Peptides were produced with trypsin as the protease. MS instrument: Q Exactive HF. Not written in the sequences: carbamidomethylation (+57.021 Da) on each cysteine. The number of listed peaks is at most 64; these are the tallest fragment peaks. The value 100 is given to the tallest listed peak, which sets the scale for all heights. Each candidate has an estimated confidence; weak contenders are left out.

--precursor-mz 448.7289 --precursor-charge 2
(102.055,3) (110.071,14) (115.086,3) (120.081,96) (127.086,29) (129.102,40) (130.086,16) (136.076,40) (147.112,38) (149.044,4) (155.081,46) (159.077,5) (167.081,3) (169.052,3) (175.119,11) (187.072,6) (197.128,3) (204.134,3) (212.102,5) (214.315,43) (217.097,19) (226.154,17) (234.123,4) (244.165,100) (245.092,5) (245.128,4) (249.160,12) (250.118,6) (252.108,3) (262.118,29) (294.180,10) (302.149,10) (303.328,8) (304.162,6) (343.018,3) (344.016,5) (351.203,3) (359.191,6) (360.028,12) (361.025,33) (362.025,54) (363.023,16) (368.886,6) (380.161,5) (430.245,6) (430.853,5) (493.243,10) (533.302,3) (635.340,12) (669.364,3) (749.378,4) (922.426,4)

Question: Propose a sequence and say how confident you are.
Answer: FNYIDPK
Assignment confidence: 95%

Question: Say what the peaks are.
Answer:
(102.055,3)[?] (110.071,14)[?] (115.086,3)[?] (120.081,96)[Imm-F] (127.086,29)[?] (129.102,40)[y1-H2O] (130.086,16)[y1-NH3] (136.076,40)[Imm-Y] (147.112,38)[y1] (149.044,4)[?] (155.081,46)[?] (159.077,5)[?] (167.081,3)[?] (169.052,3)[?] (175.119,11)[?] (187.072,6)[?] (197.128,3)[?] (204.134,3)[?] (212.102,5)[?] (214.315,43)[?] (217.097,19)[?] (226.154,17)[y2-H2O] (234.123,4)[a2] (244.165,100)[y2] (245.092,5)[b2-NH3] (245.128,4)[?] (249.160,12)[?] (250.118,6)[?] (252.108,3)[?] (262.118,29)[b2] (294.180,10)[?] (302.149,10)[?] (303.328,8)[?] (304.162,6)[?] (343.018,3)[?] (344.016,5)[?] (351.203,3)[?] (359.191,6)[y3] (360.028,12)[?] (361.025,33)[?] (362.025,54)[?] (363.023,16)[?] (368.886,6)[?] (380.161,5)[?] (430.245,6)[?] (430.853,5)[?] (493.243,10)[?] (533.302,3)[?] (635.340,12)[y5] (669.364,3)[?] (749.378,4)[y6] (922.426,4)[?]